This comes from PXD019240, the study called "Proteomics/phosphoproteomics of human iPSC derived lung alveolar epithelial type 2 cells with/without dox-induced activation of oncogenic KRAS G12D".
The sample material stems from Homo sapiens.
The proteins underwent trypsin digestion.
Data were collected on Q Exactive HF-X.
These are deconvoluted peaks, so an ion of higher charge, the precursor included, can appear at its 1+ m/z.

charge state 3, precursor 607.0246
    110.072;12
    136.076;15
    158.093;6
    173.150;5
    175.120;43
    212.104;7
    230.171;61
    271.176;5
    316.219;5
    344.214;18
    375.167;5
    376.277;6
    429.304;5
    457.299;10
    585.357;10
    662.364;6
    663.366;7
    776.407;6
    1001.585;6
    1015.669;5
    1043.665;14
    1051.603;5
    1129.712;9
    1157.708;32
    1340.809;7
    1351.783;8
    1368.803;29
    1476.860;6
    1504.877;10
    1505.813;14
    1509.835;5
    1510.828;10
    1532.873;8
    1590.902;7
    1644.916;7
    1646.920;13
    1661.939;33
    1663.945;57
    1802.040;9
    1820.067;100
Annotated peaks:
230.171: whole tag
175.120: y1
1157.708: b6
1368.803: b8
344.214: b1
136.076: imm. Y
1043.665: b5
585.357: b3
457.299: b2
1129.712: a6
1351.783: b8-NH3
1340.809: a8
662.364: y5
158.093: y1-NH3
776.407: y6
1015.669: a5
375.167: int(PNY)
316.219: a1
429.304: a2
271.176: y2-NH3
Matches: {"[TMT6plex]-NLQTK[TMT6plex]NPNYIR": 0.99}
Modifications: a TMT 6/10/11-plex tag on the N-terminus and a TMT 6/10/11-plex tag on K5 | Chemical formula: C75[13C]8H137N21[15N]2O22 | Error: +0.1 ppm | Bonds covered: 7 of 10 | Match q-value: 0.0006 | Order not shown by the fragments: T4-K5, P7-N8, Y9-I10